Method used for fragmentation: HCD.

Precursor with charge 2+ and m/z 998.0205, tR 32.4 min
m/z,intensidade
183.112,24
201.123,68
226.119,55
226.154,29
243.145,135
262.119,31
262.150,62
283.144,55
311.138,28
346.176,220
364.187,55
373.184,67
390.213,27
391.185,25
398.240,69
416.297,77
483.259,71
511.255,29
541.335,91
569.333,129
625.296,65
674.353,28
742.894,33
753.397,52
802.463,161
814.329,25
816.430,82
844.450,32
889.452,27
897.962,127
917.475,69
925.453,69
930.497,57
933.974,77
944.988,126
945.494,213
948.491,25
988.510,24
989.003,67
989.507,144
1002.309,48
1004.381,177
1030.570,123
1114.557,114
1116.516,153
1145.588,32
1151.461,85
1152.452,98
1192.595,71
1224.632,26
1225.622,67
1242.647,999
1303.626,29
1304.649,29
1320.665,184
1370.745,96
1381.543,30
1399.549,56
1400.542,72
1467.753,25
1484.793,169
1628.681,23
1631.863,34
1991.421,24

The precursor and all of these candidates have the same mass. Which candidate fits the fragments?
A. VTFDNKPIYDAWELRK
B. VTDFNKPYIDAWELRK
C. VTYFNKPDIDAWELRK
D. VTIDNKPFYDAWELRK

C, which is VTYFNKPDIDAWELRK.

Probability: 0.99
Fragment annotation: [(183.112, "b2-H2O"), (201.123, "b2"), (226.154, "internal-KP"), (243.145, "internal-NK"), (262.119, "internal-FN"), (283.144, "internal-YF-CO"), (311.138, "internal-YF"), (346.176, "b3-H2O"), (364.187, "b3"), (390.213, "internal-FNK"), (416.297, "y3"), (483.259, "a4"), (511.255, "b4"), (625.296, "b5"), (742.894, "y12++"), (753.397, "b6"), (802.463, "y6"), (816.430, "y13++"), (889.452, "y14-NH3++"), (897.962, "y14++"), (917.475, "y7"), (948.491, "y15++"), (989.003, "precursor-H2O++"), (989.507, "precursor-NH3++"), (1030.570, "y8"), (1145.588, "y9"), (1224.632, "y10-H2O"), (1225.622, "y10-NH3"), (1242.647, "y10"), (1370.745, "y11"), (1467.753, "y12-NH3"), (1484.793, "y12"), (1631.863, "y13")]